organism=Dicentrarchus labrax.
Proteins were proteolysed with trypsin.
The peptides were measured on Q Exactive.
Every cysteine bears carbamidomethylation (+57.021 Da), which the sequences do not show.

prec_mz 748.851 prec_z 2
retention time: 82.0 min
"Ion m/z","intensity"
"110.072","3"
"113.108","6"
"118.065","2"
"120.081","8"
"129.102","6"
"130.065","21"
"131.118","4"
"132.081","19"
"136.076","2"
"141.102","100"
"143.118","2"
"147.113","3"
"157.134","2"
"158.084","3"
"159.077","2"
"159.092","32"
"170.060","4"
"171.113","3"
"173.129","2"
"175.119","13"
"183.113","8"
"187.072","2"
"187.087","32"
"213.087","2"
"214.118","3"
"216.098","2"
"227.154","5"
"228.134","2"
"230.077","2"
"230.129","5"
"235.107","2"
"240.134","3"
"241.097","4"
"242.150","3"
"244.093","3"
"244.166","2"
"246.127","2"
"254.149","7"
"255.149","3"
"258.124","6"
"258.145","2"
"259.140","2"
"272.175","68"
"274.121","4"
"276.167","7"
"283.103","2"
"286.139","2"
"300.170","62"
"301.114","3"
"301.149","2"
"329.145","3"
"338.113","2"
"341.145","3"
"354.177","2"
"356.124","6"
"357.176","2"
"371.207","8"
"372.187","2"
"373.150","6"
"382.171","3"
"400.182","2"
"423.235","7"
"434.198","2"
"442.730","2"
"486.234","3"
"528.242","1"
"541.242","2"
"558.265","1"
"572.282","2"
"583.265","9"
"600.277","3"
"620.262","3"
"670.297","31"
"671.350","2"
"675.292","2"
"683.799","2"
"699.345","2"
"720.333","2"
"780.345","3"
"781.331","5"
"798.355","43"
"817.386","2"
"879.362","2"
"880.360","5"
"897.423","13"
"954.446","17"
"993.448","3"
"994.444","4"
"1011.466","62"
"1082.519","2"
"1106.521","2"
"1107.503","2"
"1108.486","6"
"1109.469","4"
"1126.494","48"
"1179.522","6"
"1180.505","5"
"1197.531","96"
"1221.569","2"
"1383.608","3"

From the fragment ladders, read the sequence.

Neutral precursor mass: 1495.687 Da, from m/z 748.851 at charge 2+.

The y-ion series, read from the C-terminus, with a start of 19.018 (water plus a proton):
y1 175.119: +156.101 = R
y2 276.167: +101.048 = T
y3 423.235: +147.068 = F
y4 583.265: +160.030 = C(+57.02)
y5 670.297: +87.032 = S
y6 798.355: +128.058 = Q
y7 897.423: +99.068 = V
y8 954.446: +57.023 = G
y9 1011.466: +57.020 = G
y10 1126.494: +115.028 = D
y11 1197.531: +71.037 = A
y12 1383.608: +186.077 = W
Last y -> MH+ (whole peptide): 113.09 = L/I

b fragments, read from the N-terminus, starting with one proton (1.007):
b2 300.170: +299.163 = a gap that could be L/I + W
b3 371.207: +71.037 = A
b4 486.234: +115.027 = D
b? 600.277: +114.043 = perhaps N, or G + G
b? 699.345: +99.068 = V

The peptide LWADGGVQSCFTR is the match, with a theoretical mass of 1495.688 Da. The steps do not tell L from I, so the letters chosen there are not shown by the ladders.

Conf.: secure
Peak labels:
120.081	imm. F
159.077	internal-AD-CO
159.092	imm. W
175.119	y1
187.072	internal-AD
214.118	internal-GGV
216.098	internal-QS
228.134	internal-VQ
230.077	internal-DGG
230.129	internal-WA-CO
244.093	internal-ADG
258.124	internal-WA
259.140	y2-NH3
272.175	a2
276.167	y2
300.170	b2
301.114	internal-ADGG
329.145	internal-DGGV
371.207	b3
372.187	internal-GVQS
373.150	internal-WAD
423.235	y3
486.234	b4
572.282	a6
583.265	y4
600.277	b6
670.297	y5
671.350	a7
683.799	y12-NH3++
699.345	b7
780.345	y6-H2O
781.331	y6-NH3
798.355	y6
897.423	y7
954.446	y8
993.448	y9-H2O
994.444	y9-NH3
1011.466	y9
1108.486	y10-H2O
1109.469	y10-NH3
1126.494	y10
1179.522	y11-H2O
1180.505	y11-NH3
1197.531	y11
1383.608	y12